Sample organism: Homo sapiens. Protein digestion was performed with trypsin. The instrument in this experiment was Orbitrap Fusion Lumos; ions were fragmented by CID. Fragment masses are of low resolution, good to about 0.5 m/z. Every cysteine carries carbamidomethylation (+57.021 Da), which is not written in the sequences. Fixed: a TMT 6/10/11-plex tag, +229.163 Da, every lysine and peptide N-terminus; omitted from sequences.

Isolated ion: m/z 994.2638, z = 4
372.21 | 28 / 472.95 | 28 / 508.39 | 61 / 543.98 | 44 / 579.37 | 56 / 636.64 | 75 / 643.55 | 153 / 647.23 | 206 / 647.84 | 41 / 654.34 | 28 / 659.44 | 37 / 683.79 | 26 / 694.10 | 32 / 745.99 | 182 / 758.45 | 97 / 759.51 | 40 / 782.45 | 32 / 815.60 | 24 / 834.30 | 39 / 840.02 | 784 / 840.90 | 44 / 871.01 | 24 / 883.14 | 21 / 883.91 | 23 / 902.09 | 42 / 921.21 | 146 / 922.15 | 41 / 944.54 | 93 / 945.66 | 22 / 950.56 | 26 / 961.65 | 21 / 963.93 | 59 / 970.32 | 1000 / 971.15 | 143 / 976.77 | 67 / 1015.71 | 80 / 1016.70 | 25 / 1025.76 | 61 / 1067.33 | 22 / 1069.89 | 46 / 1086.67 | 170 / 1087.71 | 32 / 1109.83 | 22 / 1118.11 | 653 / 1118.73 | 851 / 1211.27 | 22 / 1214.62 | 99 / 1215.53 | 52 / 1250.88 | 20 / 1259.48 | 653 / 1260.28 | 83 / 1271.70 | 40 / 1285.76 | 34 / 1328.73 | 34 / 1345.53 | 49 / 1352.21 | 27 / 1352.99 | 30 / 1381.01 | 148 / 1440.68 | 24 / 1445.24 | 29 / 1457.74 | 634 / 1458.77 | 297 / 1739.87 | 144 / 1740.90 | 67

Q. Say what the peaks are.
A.
372.21 → b2
643.55 → y9 2+
659.44 → b5
745.99 → y18 3+
758.45 → b6
759.51 → b6 M+1
815.60 → b7
840.02 → y21 3+
921.21 → y24 3+
944.54 → b8
970.32 → y15 2+
1069.89 → y17 2+
1086.67 → b10
1087.71 → b10 M+1
1118.11 → y18 2+
1214.62 → b11
1215.53 → b11 M+1
1259.48 → y21 2+
1271.70 → b12
1285.76 → y9
1328.73 → b13
1352.21 → y23 2+
1381.01 → y24 2+
1440.68 → b14-NH3
1457.74 → b14
1458.77 → b14 M+1
1739.87 → b17
1740.90 → b17 M+1

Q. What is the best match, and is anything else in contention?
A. AATEGVGEAAQGGEPGQPAQPPPQPHPPPPQQQHK
Estimated probability: 99%

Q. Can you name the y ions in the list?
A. y9, y15, y17, y18, y21, y23 and y24.